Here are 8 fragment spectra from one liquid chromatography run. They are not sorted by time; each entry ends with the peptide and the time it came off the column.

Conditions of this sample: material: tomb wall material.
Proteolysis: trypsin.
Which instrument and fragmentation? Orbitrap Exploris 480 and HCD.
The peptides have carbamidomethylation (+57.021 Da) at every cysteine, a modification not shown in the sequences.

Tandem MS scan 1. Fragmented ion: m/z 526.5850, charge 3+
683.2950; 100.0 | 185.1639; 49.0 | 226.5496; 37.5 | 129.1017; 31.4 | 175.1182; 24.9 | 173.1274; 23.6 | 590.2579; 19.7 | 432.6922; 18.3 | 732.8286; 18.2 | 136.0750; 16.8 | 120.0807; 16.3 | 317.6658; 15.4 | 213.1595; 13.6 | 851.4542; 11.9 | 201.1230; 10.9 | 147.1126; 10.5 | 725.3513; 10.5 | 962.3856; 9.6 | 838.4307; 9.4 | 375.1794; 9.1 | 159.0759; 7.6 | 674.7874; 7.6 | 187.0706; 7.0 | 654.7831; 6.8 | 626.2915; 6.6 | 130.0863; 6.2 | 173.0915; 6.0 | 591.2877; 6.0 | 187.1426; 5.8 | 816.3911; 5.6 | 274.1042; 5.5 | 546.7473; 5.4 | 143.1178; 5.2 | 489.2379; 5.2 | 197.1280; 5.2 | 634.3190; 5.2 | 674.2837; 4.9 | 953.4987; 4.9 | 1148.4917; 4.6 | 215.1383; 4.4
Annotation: 175.1182 [y1 +R], 634.3190 [y5], 317.6658 [y5 2+], 375.1794 [y6 2+ +D], 432.6922 [y7 2+ +D], 546.7473 [y9 2+ +LD], 590.2579 [y10 2+ +S], 654.7831 [y11 2+ +E], 683.2950 [y12 2+ +G], 732.8286 [y13 2+ +V], 213.1595 [b2 +IV], 962.3856 [y8-NH3], 674.2837 [y12-H2O 2+], 674.7874 [y12-NH3 2+], 185.1639 [a2], 159.0759 [int GE-CO], 173.1274 [int SL-CO], 187.0706 [int GE], 201.1230 [int SL], 274.1042 [int GES]
Interpretation: IVGESLDDDERSSR
Certainty: 0.99
tR = 20.9 min

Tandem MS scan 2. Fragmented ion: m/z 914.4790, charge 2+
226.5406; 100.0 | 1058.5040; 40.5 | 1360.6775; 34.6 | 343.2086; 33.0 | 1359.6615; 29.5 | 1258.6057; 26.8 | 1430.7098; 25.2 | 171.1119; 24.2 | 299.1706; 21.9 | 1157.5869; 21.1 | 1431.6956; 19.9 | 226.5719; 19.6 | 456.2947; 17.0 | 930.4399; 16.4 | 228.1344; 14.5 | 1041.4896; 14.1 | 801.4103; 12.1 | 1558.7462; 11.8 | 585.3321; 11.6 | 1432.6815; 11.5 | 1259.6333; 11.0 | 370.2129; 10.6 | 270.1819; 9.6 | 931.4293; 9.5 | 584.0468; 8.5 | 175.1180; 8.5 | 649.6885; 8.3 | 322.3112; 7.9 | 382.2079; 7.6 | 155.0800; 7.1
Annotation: 175.1180 [y1 +R], 343.2086 [y3 +PA], 456.2947 [y4 +L], 585.3321 [y5 +E], 801.4103 [y7 +TD], 930.4399 [y8 +E], 1058.5040 [y9 +Q], 1157.5869 [y10 +V], 1258.6057 [y11 +T], 1359.6615 [y12 +T], 1430.7098 [y13 +A], 1558.7462 [y14 +Q], 171.1119 [b2 +VA], 270.1819 [b3 +V], 1041.4896 [y9-NH3], 228.1344 [int VQ], 299.1706 [int AVQ]
Interpretation: VAVQATTVQETDELPAR
Certainty: 0.99
tR = 44.6 min

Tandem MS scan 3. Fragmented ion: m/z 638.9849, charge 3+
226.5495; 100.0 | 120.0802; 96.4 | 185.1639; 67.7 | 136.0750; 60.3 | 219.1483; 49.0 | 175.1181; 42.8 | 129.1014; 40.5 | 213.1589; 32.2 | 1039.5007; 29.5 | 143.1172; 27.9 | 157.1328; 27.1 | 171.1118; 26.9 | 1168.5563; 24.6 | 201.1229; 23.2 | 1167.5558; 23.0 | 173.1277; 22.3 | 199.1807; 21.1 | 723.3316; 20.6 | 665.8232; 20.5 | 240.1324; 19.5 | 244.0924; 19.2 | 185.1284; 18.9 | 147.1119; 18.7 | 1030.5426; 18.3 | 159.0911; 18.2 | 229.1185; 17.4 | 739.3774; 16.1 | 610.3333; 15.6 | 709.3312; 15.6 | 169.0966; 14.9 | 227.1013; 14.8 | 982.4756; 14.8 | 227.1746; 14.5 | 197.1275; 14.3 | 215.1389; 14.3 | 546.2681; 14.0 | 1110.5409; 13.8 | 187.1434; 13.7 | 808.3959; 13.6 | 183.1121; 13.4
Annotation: 175.1181 [y1 +R], 610.3333 [y5], 739.3774 [y6 +E], 982.4756 [y8 +GW], 1039.5007 [y9 +G], 1110.5409 [y10 +A], 1167.5558 [y11 +G], 665.8232 [y12 2+ +Y], 723.3316 [y13 2+ +D], 213.1589 [b2 +VL], 185.1639 [a2], 136.0750 [imm(Y)], 159.0911 [imm(W)], 1168.5563 [y11 isotope]
Interpretation: VLGSLDYGAGGWEHAQVR
Certainty: 0.99
tR = 57.3 min

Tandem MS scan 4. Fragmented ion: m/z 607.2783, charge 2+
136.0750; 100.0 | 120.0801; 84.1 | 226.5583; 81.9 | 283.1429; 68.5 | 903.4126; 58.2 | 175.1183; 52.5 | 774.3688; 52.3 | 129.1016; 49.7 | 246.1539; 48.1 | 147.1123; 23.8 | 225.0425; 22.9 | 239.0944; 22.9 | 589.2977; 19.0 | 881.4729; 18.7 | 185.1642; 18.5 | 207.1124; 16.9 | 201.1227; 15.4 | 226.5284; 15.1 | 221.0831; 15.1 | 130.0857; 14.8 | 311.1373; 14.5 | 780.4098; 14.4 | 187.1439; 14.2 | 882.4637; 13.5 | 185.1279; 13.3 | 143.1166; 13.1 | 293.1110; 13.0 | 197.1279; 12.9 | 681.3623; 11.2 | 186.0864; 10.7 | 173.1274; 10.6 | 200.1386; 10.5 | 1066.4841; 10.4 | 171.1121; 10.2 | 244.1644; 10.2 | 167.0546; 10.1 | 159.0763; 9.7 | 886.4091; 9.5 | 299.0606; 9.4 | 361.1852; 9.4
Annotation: 175.1183 [y1 +R], 246.1539 [y2 +A], 361.1852 [y3 +D], 589.2977 [y5 +LD], 774.3688 [y7 +GQ], 903.4126 [y8 +E], 1066.4841 [y9 +Y], 311.1373 [b2 +FY], 283.1429 [a2], 186.0864 [int GQ], 293.1110 [int YE], 120.0801 [imm(F)], 136.0750 [imm(Y)]
Interpretation: FYEGQLDDAR
Certainty: 0.99
tR = 35.7 min

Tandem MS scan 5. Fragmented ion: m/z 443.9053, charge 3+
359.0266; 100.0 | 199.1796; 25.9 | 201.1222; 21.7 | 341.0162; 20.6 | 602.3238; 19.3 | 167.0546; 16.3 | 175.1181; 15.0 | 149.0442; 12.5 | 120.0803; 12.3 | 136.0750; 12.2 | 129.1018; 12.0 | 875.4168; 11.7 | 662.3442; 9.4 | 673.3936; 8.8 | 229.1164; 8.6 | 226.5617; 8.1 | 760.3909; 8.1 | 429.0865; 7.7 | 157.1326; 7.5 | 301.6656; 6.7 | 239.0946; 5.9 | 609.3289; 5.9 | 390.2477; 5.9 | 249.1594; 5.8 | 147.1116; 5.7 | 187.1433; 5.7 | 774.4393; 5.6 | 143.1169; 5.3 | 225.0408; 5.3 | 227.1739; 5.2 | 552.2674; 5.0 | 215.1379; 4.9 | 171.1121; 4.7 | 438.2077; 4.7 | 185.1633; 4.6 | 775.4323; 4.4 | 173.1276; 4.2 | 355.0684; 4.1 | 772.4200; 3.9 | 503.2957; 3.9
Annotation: 175.1181 [y1 +R], 390.2477 [y3 +KS], 602.3238 [y5 +PD], 301.6656 [y5 2+], 760.3909 [y7 +GT], 875.4168 [y8 +D], 438.2077 [y8 2+], 552.2674 [y10 2+ +DL], 227.1739 [b2 +LL], 609.3289 [b6-H2O], 199.1796 [a2]
Interpretation: LLDLDGTPDKSR
Certainty: 0.85
Runners-up: LIDLDGTPDKSR, 0.10
tR = 30.7 min

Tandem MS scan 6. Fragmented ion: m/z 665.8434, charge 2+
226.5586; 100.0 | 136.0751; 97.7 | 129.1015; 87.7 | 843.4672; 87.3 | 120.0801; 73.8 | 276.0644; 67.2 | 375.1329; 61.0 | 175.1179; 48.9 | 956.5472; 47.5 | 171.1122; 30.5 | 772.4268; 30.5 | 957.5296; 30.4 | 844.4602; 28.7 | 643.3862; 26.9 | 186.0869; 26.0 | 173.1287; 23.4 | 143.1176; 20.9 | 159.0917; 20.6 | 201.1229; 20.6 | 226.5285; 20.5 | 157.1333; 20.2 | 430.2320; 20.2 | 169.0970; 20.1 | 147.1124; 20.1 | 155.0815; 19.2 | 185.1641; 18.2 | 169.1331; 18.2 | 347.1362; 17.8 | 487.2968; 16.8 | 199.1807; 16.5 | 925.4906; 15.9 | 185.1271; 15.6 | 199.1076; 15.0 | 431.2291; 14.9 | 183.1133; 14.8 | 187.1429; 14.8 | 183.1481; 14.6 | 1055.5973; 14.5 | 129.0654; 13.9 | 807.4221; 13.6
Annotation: 175.1179 [y1 +R], 487.2968 [y5], 643.3862 [y7 +GV], 772.4268 [y8 +E], 843.4672 [y9 +A], 956.5472 [y10 +I], 276.0644 [b2 +CD], 375.1329 [b3 +V], 347.1362 [a3]
Interpretation: CDVIAEGVVAAAR
Certainty: 0.99
tR = 54.0 min

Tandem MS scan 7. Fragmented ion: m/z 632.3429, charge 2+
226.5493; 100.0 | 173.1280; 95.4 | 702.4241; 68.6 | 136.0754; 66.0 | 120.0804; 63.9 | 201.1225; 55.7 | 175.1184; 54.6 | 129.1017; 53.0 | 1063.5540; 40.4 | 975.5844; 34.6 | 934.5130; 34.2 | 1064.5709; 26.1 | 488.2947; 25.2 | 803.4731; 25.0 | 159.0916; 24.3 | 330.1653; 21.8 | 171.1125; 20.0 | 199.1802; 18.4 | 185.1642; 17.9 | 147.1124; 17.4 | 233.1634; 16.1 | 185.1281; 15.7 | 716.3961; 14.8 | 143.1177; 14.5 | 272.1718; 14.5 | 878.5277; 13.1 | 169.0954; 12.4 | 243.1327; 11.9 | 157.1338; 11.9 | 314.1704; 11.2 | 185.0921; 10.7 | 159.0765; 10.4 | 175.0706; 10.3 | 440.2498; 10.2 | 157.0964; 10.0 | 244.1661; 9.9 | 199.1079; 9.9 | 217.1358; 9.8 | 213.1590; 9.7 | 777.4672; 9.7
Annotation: 175.1184 [y1 +R], 702.4241 [y6], 803.4731 [y7 +T], 934.5130 [y8 +M], 1063.5540 [y9 +E], 201.1225 [b2 +SL], 330.1653 [b3 +E], 173.1280 [a2], 143.1177 [int VA-CO], 171.1125 [int VA], 185.1642 [int IV-CO], 199.1079 [int TP], 213.1590 [int IV], 243.1327 [int LE], 120.0804 [imm(F)]
Interpretation: SLEMTPFIVAR
Certainty: 0.99
tR = 75.1 min

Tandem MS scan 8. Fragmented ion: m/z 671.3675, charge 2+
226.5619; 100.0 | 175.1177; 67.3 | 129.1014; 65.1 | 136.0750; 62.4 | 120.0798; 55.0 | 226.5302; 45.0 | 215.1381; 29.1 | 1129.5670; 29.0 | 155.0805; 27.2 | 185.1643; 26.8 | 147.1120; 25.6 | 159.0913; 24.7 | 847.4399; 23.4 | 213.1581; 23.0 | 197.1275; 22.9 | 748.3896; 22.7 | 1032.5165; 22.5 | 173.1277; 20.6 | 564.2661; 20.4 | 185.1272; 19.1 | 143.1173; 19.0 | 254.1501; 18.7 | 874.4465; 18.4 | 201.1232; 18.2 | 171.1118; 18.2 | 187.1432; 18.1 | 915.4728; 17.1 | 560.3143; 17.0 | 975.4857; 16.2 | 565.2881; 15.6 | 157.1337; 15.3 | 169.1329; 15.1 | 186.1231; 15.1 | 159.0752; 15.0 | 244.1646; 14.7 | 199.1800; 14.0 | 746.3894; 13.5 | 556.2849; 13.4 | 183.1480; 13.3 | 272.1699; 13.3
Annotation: 175.1177 [y1 +R], 560.3143 [y5], 746.3894 [y6 +W], 874.4465 [y8 +GA], 975.4857 [y9 +T], 1032.5165 [y10 +G], 1129.5670 [y11 +P], 565.2881 [y11 2+], 213.1581 [b2 +IV], 556.2849 [y11-H2O 2+], 185.1643 [a2], 254.1501 [int VPG], 159.0913 [imm(W)]
Interpretation: IVPGTGAWTINGR
Certainty: 0.99
tR = 55.8 min